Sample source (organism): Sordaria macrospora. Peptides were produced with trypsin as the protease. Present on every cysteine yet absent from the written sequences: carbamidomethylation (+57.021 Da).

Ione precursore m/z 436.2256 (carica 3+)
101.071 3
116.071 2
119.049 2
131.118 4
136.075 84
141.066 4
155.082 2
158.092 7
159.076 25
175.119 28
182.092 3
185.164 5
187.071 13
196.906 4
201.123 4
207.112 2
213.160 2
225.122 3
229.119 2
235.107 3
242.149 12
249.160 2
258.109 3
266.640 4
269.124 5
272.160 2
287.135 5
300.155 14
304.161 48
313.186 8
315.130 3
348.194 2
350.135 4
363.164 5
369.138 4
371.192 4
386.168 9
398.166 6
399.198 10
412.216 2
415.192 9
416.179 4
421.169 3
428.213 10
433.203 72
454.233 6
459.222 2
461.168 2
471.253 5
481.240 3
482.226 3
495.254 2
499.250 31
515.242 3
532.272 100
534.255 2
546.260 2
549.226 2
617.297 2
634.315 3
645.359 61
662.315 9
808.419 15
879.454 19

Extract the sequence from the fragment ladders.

With m/z 436.2256 and charge 3+, the precursor has a neutral mass of 1305.655 Da.

In the y series, reading runs from the C-terminus and begins at water plus a proton (19.018):
y1 175.119: +156.101 = R
y2 304.161: +129.042 = E
y3 433.203: +129.042 = E
y4 532.272: +99.069 = V
y5 645.359: +113.087 = L/I
y6 808.419: +163.060 = Y
y7 879.454: +71.035 = A
Going from the last y ion to the whole peptide (MH+): 427.21 = a gap that this step does not resolve

For the b series, read from the N-terminus and start from a proton (1.007):
b? 187.071: +186.064 = possibly W, or A + D, or E + G
b? 300.155: +113.084 = L/I
b? 428.213: +128.058 = Q
b? 499.250: +71.037 = A
b? 662.315: +163.065 = Y

Result: [gap 186.064]LQAYLVEER, incomplete where a mass is shown. L stands for leucine or isoleucine, which have the same mass.

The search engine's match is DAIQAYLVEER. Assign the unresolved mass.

Gap 186.064 -> DA (186.064)
The whole peptide comes to 1305.656 Da, against 1305.655 measured.

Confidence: confident
Explained peaks:
ion	m/z
imm. Q	101.071
imm. Y	136.075
y1-NH3	158.092
a2	159.076
y1	175.119
internal LV-CO	185.164
b2	187.071
internal VE-CO	201.123
internal AY-CO	207.112
internal LV	213.160
internal VE	229.119
internal AY	235.107
internal IQ	242.149
y4(2+)	266.640
a3	272.160
y2-NH3	287.135
b3	300.155
y2	304.161
internal AIQ	313.186
internal QAY	363.164
y3-H2O	415.192
y3-NH3	416.179
b4	428.213
y3	433.203
a5	471.253
b5-H2O	481.240
b5-NH3	482.226
y8-H2O(2+)	495.254
b5	499.250
y4-NH3	515.242
y4	532.272
a6	634.315
y5	645.359
b6	662.315
y6	808.419
y7	879.454